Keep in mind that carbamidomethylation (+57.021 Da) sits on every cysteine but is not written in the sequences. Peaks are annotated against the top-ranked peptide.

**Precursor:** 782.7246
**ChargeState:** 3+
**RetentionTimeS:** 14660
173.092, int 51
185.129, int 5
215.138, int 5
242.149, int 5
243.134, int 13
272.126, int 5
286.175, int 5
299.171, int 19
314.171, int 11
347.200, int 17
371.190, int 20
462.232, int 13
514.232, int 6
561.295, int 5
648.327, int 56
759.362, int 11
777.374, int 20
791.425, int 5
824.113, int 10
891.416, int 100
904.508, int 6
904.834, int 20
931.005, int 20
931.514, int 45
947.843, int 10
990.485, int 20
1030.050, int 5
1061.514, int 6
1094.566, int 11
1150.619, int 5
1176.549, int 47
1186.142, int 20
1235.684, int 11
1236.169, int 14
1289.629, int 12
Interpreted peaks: y3 +ATR 347.200 | y4 +D 462.232 | y5 +V 561.295 | y6 +S 648.327 | y7 +E 777.374 | y8 +N 891.416 | y9 +V 990.485 | y10 +A 1061.514 | y11 +D 1176.549 | y12 +I 1289.629 | b7 759.362 | b5-18 514.232 | AT internal 173.092 | TI internal 215.138 | IQ internal 242.149 | QVA internal 299.171
Peptide matches: {"GMETIQVAQVIDAVNESVDATR": 0.99}
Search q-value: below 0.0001 | Observed mass: 2345.152 Da | Order taken from the database: G1-V7, A8-V10, A20-R22

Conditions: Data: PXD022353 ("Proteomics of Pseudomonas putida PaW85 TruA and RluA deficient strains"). organism=Pseudomonas putida KT2440. Recorded for this sample: strain: PaW85 (KT2440 isogenic); material: whole cells; genotype: rluA deletion; medium: M9 glucose + casamino acids; time: mid-log phase. Digestion protease: trypsin. Note that the instrument was LTQ Orbitrap XL.